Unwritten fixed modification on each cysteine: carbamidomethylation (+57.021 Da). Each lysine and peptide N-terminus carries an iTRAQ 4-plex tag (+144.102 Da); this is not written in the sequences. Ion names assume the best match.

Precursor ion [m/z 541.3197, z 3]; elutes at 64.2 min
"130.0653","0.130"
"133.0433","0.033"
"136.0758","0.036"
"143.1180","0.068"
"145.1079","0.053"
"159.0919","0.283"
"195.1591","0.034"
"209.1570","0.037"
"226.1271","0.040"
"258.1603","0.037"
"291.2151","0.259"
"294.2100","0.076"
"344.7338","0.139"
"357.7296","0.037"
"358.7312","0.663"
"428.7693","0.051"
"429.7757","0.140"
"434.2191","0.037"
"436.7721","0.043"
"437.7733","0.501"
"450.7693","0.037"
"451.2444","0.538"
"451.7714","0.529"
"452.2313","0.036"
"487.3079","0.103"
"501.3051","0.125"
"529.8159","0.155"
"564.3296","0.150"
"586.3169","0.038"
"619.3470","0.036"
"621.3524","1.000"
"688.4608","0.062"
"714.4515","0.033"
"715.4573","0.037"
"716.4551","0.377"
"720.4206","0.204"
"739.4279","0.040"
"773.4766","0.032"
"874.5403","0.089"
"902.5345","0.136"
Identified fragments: 621.35 y(4), 358.73 b(4)^2, 451.24 y(2), 451.77 b(5)^2, 716.46 b(4), 159.09 imm W, 291.22 y(1), 720.42 y(5), 529.82 b(7)^2, 564.33 y(3), 902.53 b(5), 501.31 b(6)^2, 874.54 a(5), 294.21 b(3)^2, 688.46 a(4), 145.11 intact tag, 226.13 y(2)^2, 434.22 y(2)-17, 209.16 b(1)^2, 133.04 imm C(cam)
Proposed peptides:
1. KLGEWVGLCK (almost certain, 99%)
Modified residues: only the fixed ones | Formula: C66[13C]9H124N17[15N]3O17S | Calculated monoisotopic mass: 1620.9387 Da | Share of listed intensity explained: 75% | Bonds covered: 8 of 9 | Protein match: Small ribosomal subunit protein eS12 (RPS12, P25398) | Location: 84-93 | Protein's organism: Homo sapiens | Order not shown by the fragments: L2-G3

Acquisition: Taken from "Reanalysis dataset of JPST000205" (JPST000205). The specimen is from Homo sapiens. The sample: strain: HCT116; material: cells; health: colorectal cancer; itraq mix: metastatic clone (116, 117) vs non-metastatic parent clone (114, 115). The protease here was trypsin. What were the spectra measured on? LTQ Orbitrap Velos.